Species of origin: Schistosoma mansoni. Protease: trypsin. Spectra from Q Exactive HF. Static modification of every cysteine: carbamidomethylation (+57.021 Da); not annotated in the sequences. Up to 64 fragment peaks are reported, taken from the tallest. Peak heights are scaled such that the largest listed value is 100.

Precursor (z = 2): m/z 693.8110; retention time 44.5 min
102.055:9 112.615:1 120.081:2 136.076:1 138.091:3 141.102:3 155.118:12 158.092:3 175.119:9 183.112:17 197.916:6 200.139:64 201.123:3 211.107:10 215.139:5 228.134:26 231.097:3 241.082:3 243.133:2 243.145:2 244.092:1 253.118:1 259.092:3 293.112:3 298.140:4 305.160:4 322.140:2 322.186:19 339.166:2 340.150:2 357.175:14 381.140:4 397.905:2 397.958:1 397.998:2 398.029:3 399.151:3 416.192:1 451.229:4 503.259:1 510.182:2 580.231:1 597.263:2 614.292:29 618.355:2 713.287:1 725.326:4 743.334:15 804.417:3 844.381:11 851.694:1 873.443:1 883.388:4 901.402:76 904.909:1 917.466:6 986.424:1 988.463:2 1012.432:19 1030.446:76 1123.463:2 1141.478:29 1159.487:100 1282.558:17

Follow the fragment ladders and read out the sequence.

The neutral mass is 1385.607 Da for the 2+ precursor at m/z 693.8110.

The y-ion series, read from the C-terminus, with a start of 19.018 (water plus a proton):
y1 175.119: +156.101 = R
y2 322.186: +147.067 = F
y3 451.229: +129.043 = E
y4 614.292: +163.063 = Y
y5 743.334: +129.042 = E
y6 844.381: +101.047 = T
y7 901.402: +57.021 = G
y8 1030.446: +129.044 = E
y9 1159.487: +129.041 = E
Last y -> MH+ (whole peptide): 227.13 = a gap that fits A + R, or L/I + N, or Q + V (order open)

For the b series, read from the N-terminus and start from a proton (1.007):
b2 228.134: +227.127 = a gap that fits A + R, or L/I + N, or Q + V (order open)
b3 357.175: +129.041 = E

Together the steps give <227.127>EEGTEYEFR, with each open stretch written as its mass.

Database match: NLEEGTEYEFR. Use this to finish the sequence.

227.127 Da is NL, whose residues add up to 227.127.
Whole peptide: calculated 1385.610 Da, measured 1385.607.

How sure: 99%
Fragment assignments: 1159.487 -> y9, 1030.446 -> y8, 901.402 -> y7, 200.139 -> a2, 614.292 -> y4, 1141.478 -> y9-H2O, 228.134 -> b2, 1012.432 -> y8-H2O, 322.186 -> y2, 743.334 -> y5, 357.175 -> b3, 844.381 -> y6, 211.107 -> b2-NH3, 102.055 -> imm(E), 175.119 -> y1, 215.139 -> internal LE-CO, 451.229 -> y3, 305.160 -> y2-NH3, 883.388 -> y7-H2O, 725.326 -> y5-H2O, 158.092 -> y1-NH3, 259.092 -> internal EE, 241.082 -> internal EE-H2O, 293.112 -> internal EY, 231.097 -> internal TE, 243.133 -> internal LE, 339.166 -> b3-H2O, 597.263 -> y4-NH3, 340.150 -> b3-NH3, 120.081 -> imm(F), 136.076 -> imm(Y)